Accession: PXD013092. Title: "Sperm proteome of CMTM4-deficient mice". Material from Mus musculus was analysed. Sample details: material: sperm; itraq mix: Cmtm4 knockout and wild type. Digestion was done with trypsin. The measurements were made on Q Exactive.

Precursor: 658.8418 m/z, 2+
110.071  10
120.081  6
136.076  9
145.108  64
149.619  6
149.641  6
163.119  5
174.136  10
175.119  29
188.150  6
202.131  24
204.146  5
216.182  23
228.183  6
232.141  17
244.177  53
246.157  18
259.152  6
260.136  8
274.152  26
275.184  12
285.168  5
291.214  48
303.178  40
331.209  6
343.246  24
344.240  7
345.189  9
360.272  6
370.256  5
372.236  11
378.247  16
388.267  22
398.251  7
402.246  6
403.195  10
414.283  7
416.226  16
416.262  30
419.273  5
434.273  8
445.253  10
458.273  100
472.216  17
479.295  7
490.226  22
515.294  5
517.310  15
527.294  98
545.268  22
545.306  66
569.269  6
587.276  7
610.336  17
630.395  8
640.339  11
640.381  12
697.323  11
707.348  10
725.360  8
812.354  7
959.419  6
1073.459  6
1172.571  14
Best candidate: (itraq4)-SVNFDMTSK(itraq4)
Confidence: highly likely, 90%
Modifications: an iTRAQ 4-plex tag on the N-terminus and an iTRAQ 4-plex tag on K9 | Chemical formula: C51[13C]6H93N13[15N]2O18S | Calculated mass: 1315.6686 Da | Explained intensity: 19% | Backbone bonds with an ion: 8 of 8 | Taxon: Mus musculus | Neutral mass: 1315.669 Da
Labelled peaks: [(120.081, "imm. F"), (145.108, "whole tag"), (204.146, "a1"), (232.141, "b1"), (291.214, "y1"), (331.209, "b2"), (378.247, "y2"), (445.253, "b3"), (479.295, "y3"), (610.336, "y4"), (707.348, "b5"), (725.360, "y5")]